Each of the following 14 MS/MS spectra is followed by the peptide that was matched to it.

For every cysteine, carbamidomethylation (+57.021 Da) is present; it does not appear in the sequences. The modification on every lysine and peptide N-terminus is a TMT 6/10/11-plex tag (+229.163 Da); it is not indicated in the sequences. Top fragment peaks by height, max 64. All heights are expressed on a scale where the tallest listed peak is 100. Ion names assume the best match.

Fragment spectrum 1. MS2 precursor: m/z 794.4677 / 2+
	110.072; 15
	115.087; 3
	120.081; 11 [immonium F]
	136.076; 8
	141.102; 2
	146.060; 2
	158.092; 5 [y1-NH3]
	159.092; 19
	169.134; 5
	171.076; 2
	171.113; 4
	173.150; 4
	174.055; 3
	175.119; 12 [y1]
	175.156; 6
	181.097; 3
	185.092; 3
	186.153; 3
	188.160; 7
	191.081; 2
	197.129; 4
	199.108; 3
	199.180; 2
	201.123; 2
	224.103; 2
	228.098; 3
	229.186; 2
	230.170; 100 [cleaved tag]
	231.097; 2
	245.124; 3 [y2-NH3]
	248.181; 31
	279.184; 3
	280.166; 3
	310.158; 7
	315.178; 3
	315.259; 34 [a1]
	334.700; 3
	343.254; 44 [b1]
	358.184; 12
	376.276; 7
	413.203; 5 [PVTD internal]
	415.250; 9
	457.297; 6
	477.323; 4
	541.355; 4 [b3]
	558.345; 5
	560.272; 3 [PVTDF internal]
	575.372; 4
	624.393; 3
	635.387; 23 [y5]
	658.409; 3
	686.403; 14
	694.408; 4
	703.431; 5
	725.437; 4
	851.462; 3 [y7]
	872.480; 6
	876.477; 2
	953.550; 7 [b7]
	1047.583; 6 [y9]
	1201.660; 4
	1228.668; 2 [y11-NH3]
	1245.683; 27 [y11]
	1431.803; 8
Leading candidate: LPTPVTDFILSR - fairly confident
Mods: only the fixed ones; Precursor mass error: -1.7 ppm

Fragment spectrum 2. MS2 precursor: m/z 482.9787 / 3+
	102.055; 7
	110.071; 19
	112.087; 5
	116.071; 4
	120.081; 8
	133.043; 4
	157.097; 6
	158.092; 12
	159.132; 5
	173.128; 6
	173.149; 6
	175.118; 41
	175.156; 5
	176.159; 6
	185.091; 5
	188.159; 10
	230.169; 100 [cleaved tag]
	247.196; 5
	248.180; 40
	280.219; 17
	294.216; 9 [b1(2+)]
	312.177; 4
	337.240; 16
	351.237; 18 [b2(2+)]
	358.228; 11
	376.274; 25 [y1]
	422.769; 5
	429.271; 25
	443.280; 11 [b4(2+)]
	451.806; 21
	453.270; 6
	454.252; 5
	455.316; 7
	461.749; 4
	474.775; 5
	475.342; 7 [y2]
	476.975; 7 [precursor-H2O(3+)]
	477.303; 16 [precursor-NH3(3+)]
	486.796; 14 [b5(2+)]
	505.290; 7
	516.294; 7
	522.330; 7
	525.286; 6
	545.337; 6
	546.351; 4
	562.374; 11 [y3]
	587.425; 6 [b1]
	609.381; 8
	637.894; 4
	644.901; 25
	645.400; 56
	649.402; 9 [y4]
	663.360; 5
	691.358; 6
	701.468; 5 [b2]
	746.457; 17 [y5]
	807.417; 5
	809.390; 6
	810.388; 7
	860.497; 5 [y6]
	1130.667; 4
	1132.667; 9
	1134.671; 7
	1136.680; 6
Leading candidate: KNPSSVK - confident
Mods: only the fixed ones; Precursor mass error: -2.2 ppm

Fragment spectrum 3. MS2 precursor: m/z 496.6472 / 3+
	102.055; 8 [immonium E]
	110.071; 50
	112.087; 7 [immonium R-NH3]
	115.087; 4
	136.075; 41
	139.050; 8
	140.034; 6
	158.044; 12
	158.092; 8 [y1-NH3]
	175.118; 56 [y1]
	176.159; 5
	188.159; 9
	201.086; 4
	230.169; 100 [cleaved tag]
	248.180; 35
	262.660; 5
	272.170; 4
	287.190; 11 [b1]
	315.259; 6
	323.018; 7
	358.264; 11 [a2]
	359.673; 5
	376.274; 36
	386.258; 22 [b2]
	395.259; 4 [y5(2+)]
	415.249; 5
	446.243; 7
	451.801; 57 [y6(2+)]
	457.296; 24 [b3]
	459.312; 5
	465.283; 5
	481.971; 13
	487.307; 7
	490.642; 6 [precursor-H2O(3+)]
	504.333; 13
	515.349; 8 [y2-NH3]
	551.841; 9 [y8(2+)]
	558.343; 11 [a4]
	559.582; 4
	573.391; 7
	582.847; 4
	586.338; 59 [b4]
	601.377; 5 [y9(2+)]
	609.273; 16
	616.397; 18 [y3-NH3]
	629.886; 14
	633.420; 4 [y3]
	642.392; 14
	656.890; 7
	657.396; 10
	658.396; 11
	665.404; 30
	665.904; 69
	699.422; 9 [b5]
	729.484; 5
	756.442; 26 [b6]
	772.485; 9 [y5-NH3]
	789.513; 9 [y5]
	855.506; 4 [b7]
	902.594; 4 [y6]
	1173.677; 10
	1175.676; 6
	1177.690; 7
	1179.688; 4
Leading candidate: GVAELGVTKR - confident
Mods: only the fixed ones; Precursor mass error: -2.6 ppm

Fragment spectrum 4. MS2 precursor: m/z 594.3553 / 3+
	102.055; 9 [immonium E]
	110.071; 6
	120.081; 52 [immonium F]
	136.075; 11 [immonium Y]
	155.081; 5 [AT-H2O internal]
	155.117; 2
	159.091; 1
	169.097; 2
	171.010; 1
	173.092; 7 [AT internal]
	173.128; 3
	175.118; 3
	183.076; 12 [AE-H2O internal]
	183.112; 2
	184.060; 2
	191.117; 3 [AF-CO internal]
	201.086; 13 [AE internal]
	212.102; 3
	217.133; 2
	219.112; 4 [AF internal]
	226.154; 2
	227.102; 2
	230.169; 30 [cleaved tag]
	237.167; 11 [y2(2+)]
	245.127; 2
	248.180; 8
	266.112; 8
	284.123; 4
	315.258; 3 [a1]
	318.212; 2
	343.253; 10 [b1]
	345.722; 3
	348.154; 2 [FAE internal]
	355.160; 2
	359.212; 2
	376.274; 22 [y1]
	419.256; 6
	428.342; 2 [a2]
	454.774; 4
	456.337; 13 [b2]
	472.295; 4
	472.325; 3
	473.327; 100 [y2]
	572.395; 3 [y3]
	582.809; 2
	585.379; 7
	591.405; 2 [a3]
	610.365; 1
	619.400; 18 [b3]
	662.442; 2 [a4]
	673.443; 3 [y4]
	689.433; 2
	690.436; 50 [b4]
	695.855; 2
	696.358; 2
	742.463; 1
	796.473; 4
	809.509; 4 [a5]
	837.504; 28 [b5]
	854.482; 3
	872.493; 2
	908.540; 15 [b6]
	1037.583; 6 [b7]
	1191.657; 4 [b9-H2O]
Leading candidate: LLYAFAEATVPK - confident
Mods: only the fixed ones; Precursor mass error: -5.6 ppm

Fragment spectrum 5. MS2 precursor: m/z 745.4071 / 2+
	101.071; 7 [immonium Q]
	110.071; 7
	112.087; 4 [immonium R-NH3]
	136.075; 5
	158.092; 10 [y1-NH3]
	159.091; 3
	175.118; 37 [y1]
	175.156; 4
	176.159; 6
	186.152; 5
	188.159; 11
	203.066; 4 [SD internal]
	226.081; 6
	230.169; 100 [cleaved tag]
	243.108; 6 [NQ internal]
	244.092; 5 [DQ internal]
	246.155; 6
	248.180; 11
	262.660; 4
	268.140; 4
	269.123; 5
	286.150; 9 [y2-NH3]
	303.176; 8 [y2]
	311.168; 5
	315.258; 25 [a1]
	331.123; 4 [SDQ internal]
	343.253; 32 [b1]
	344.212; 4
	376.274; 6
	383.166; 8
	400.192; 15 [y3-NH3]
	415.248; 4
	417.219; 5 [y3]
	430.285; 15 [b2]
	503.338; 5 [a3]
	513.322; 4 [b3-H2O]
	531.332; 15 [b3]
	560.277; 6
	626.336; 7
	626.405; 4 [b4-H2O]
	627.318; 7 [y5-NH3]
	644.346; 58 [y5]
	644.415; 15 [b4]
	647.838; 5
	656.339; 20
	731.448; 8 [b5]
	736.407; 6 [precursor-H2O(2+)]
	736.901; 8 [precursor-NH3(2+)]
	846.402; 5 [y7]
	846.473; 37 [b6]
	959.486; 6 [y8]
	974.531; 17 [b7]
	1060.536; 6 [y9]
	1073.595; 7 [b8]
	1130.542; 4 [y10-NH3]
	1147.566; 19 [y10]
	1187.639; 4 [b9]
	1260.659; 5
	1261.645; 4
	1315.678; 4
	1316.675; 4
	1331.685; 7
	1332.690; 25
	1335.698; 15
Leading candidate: LSTLSDQVNQR - confident
Mods: only the fixed ones; Precursor mass error: -6.9 ppm

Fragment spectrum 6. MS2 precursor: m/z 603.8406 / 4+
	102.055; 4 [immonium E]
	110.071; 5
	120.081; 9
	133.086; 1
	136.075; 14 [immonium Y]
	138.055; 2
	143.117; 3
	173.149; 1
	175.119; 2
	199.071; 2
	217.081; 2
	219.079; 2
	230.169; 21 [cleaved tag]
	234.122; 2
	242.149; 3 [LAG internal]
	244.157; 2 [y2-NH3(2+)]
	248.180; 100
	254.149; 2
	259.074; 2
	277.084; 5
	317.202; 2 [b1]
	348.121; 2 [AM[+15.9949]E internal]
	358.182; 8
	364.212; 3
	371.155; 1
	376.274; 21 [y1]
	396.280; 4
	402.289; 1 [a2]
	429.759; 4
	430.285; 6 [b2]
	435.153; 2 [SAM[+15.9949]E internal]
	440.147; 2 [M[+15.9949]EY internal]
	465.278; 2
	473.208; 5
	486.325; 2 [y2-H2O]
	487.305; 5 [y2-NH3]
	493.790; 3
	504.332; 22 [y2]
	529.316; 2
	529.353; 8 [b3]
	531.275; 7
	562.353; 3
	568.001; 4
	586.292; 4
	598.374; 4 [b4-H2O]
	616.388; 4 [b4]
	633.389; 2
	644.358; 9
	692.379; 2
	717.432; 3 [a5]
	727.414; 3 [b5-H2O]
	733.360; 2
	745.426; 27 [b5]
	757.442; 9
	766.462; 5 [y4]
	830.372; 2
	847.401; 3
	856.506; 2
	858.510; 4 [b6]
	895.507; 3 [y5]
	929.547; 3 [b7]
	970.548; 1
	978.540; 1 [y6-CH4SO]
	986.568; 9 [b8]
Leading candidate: SIVSELAGLLSAM[+15.9949]EYVQK - confident
Mods: oxidation on M13; Precursor mass error: -2.3 ppm

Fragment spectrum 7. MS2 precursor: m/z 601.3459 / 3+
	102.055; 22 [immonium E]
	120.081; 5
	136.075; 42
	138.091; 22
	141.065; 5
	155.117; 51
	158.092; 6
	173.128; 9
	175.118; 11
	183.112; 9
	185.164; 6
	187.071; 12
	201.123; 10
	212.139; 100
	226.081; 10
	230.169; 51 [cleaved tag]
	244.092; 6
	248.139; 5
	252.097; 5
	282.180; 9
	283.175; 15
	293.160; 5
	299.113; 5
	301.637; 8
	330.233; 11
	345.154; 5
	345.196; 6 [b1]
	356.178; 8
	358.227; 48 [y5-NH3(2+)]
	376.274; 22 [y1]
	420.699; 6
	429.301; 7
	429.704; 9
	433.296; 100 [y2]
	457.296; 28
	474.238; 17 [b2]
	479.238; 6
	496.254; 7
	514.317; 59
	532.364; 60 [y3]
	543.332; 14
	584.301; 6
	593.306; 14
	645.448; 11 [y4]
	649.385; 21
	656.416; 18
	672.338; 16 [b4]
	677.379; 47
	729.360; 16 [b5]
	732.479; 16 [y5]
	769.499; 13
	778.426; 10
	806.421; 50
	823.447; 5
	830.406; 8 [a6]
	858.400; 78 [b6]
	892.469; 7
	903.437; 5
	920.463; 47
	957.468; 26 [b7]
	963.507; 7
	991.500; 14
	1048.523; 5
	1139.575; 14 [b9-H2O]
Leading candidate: DEPTGEVLSLVGK - confident
Mods: only the fixed ones; Precursor mass error: -4.4 ppm

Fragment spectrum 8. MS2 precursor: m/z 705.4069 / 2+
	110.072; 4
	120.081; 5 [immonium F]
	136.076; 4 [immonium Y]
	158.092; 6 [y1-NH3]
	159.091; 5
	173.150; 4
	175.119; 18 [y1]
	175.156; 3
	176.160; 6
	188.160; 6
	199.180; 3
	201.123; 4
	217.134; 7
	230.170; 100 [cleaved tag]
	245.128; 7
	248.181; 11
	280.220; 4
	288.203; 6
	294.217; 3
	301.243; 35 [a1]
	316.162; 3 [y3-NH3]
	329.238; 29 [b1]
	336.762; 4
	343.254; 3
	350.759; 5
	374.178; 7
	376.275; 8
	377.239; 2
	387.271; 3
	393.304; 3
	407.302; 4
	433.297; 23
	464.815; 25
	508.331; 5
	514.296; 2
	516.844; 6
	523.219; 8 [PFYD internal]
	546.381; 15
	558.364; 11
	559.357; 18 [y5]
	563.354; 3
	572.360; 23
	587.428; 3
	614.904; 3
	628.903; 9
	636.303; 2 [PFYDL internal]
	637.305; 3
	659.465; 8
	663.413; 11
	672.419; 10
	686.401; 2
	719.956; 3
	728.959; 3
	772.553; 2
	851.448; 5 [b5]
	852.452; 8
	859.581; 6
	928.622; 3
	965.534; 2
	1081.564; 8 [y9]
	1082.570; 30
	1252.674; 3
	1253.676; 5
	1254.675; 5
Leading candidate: VPFYDLLSAR - fairly confident
Mods: only the fixed ones; Precursor mass error: +5.3 ppm

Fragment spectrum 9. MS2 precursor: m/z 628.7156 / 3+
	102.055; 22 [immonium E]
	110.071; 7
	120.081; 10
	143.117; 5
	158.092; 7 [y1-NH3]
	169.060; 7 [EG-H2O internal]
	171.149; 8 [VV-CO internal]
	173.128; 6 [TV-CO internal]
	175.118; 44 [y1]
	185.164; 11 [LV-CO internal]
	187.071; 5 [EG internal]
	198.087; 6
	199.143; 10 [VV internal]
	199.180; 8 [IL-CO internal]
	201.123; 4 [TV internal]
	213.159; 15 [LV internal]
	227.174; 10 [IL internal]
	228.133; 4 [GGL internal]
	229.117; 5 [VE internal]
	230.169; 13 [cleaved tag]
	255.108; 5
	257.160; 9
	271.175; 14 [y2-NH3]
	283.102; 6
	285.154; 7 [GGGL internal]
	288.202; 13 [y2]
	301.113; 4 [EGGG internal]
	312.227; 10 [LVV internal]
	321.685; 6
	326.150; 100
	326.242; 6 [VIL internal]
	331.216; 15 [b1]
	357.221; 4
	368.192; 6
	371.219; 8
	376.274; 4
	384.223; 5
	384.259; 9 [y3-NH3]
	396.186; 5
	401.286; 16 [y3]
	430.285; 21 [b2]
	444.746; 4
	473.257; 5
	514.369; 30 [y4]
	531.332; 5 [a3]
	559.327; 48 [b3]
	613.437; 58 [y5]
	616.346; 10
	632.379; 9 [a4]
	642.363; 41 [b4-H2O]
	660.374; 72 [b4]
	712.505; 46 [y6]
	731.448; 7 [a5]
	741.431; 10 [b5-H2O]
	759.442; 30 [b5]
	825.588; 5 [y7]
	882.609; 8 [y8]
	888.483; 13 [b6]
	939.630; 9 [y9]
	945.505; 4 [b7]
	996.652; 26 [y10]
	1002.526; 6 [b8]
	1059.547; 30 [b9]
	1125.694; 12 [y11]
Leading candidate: TVETVEGGGLVVILLR - confident
Mods: only the fixed ones; Precursor mass error: -2.4 ppm

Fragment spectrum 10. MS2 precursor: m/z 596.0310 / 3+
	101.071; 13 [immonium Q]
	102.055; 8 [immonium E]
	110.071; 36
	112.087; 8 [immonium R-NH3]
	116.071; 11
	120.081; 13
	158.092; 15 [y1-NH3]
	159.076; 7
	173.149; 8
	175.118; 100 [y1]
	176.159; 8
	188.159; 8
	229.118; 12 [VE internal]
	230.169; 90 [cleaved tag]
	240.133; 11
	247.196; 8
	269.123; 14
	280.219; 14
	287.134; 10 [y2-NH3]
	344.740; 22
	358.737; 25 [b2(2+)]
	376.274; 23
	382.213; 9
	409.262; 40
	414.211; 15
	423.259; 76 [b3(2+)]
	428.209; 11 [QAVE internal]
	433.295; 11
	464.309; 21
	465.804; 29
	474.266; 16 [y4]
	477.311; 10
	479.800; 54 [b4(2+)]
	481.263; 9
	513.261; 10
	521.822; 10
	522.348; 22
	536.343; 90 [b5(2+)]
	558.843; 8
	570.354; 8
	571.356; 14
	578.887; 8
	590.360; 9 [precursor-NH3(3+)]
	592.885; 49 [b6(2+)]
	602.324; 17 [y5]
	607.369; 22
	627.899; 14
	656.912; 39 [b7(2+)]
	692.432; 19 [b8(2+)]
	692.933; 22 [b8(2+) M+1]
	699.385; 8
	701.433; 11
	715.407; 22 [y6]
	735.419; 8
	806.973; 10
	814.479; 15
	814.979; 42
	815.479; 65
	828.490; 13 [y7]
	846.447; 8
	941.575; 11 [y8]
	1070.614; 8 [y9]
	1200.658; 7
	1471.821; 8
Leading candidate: KEELLIQAVER - confident
Mods: only the fixed ones; Precursor mass error: -3.0 ppm

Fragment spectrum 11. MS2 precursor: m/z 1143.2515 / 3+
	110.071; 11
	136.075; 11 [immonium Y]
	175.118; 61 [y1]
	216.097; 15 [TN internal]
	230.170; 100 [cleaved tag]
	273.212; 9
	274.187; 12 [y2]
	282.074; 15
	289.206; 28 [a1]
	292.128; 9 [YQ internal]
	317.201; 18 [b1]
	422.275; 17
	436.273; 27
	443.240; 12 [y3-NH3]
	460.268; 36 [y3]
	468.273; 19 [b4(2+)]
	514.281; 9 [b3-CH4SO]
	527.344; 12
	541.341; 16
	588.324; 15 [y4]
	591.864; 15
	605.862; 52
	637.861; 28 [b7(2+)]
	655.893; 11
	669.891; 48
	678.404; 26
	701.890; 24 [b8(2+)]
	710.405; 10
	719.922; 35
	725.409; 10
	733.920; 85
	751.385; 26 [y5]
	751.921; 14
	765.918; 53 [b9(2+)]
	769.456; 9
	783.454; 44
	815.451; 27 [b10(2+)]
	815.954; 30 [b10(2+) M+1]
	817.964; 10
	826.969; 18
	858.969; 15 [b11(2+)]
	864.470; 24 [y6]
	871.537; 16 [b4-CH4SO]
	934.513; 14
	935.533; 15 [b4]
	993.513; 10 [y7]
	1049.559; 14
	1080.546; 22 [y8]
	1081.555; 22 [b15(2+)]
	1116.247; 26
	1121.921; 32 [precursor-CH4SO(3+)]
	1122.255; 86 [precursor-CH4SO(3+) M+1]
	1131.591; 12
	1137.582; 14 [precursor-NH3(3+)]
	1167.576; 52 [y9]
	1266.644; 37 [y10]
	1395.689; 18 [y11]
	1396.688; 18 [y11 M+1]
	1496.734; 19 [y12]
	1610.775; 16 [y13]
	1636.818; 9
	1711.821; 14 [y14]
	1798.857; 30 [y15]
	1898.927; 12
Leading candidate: SM[+15.9949]NKPLEQQVSTNTEVSSEIYQWVR - confident
Mods: oxidation on M2; Precursor mass error: -4.9 ppm

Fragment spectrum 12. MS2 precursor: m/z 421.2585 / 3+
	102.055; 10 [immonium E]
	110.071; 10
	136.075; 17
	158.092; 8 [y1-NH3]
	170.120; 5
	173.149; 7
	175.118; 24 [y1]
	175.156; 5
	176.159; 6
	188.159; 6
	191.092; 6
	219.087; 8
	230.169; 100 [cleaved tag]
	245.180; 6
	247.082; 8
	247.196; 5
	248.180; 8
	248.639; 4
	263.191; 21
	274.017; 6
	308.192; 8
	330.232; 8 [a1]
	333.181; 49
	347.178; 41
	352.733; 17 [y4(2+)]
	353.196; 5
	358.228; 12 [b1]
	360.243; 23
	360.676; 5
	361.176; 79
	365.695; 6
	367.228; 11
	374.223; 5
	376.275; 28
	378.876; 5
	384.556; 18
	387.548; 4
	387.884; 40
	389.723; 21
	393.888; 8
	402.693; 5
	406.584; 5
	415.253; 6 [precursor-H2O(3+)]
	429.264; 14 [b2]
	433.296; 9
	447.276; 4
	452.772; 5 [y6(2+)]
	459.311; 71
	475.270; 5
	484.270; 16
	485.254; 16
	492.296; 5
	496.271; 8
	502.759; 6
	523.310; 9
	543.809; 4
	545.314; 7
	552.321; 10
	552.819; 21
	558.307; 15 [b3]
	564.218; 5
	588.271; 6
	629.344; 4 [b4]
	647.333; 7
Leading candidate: QAEATKR - fairly confident
Mods: only the fixed ones; Precursor mass error: -1.5 ppm

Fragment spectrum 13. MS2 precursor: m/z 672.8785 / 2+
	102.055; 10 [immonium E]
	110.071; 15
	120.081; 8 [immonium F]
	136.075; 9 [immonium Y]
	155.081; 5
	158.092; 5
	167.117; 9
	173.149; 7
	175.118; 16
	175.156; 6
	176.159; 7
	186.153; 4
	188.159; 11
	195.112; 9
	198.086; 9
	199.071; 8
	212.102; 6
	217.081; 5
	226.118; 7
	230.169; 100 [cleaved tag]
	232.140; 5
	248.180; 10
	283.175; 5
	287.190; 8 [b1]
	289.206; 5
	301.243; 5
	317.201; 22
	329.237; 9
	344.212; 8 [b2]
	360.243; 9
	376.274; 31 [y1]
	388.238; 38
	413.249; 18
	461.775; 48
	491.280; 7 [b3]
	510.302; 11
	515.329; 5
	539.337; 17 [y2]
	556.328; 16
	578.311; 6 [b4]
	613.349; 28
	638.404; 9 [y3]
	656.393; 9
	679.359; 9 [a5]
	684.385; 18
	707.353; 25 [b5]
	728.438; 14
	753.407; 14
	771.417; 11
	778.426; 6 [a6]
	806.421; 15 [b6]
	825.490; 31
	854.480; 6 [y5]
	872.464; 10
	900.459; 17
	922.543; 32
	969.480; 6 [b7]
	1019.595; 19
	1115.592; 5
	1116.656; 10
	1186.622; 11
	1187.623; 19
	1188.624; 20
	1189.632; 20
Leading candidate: GGFSEVYK - confident
Mods: only the fixed ones; Precursor mass error: -4.9 ppm

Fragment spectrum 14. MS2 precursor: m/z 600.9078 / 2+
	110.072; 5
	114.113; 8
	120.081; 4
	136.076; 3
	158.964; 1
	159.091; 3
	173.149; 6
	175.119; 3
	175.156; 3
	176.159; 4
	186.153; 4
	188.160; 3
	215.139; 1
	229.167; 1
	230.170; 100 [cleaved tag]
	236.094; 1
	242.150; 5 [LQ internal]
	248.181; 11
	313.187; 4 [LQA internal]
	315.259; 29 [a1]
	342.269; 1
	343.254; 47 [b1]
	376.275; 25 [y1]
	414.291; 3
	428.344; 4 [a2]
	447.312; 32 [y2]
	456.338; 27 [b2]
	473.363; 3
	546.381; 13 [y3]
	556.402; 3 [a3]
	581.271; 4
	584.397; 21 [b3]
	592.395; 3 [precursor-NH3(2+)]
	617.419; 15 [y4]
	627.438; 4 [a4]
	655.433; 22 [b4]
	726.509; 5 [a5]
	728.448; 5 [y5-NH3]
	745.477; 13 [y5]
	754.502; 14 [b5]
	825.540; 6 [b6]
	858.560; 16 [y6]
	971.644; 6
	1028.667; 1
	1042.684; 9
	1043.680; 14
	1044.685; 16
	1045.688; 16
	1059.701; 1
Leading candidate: LLQAVAK - confident
Mods: only the fixed ones; Precursor mass error: +0.3 ppm

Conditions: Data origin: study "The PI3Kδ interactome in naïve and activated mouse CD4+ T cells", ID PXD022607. Sample origin: Mus musculus. The sample: material: CD4+ T cell blasts; extract: streptavidin affinity purification; mixed: p110δ-AviTag vs control pull-down, unstimulated vs TCR-stimulated. Peptides were generated by digestion with trypsin. Spectra from Q Exactive Plus, fragmentation method HCD.